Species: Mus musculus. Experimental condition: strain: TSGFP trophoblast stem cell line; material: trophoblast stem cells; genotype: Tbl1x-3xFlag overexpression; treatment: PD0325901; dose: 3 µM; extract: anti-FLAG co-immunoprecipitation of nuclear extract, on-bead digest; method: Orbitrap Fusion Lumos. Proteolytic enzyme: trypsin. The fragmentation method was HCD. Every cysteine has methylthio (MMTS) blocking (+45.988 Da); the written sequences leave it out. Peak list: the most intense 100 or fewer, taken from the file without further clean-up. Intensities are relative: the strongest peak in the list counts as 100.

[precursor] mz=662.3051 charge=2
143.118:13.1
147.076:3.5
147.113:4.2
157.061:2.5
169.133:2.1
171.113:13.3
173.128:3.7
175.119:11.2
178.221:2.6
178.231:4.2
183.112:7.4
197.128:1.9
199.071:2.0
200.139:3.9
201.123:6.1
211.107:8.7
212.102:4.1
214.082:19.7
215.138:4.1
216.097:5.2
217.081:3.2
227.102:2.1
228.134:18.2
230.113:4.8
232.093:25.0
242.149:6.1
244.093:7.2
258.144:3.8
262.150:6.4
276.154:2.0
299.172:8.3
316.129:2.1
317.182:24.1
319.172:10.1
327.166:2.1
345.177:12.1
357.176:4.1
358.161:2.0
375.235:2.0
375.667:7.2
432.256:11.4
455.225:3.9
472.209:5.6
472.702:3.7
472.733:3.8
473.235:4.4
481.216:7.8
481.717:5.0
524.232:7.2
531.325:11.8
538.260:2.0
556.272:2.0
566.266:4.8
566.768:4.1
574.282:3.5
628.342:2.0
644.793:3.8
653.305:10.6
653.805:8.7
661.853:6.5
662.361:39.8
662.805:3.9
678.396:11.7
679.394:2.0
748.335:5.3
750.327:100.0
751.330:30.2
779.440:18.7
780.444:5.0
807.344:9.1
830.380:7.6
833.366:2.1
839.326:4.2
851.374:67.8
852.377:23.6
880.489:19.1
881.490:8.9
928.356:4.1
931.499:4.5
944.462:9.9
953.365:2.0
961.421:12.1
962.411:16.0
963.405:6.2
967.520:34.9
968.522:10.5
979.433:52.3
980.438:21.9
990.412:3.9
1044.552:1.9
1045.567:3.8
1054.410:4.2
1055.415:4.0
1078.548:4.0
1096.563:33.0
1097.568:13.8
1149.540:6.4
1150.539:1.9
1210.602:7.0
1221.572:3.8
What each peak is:
  175.119 y1 +R
  262.150 y2 +S
  375.235 y3 +L
  524.232 y4 +C
  750.327 y6 +PE
  375.667 y6 2+
  851.374 y7 +T
  979.433 y8 +Q
  1149.540 y10 +GL
  232.093 b3 +SSG
  345.177 b4 +L
  473.235 b5 +Q
  574.282 b6 +T
  833.366 y7-H2O
  961.421 y8-H2O
  962.411 y8-NH3
  481.216 y8-H2O 2+
  566.266 y10-H2O 2+
  157.061 b2-H2O
  214.082 b3-H2O
  327.166 b4-H2O
  455.225 b5-H2O
  556.272 b6-H2O
  147.076 a2
  317.182 a4
  653.305 parent-H2O 2+
  143.118 internal GL-CO
  171.113 internal GL
  173.128 internal LS-CO
  183.112 internal LS-H2O
  201.123 internal LS
  212.102 internal QT-H2O
  227.102 internal PE
  230.113 internal QT
  242.149 internal LQ
  258.144 internal SGL
  299.172 internal GLQ
  481.717 y8-H2O 2+ isotope
  566.768 y10-H2O 2+ isotope
  653.805 parent-H2O 2+ isotope
  751.330 y6 isotope
  852.377 y7 isotope
  980.438 y8 isotope
  1150.539 y10 isotope
Proposed peptides:
- SSGLQTPECLSR	0.99
Theoretical neutral mass: 1322.5959 Da | Precursor error: -0.2 ppm | Matched intensity: 58% | Bonds covered: 9 of 11 | Source protein: Forkhead box protein K1 (Foxk1, P42128) | Order not shown by the fragments: P7-E8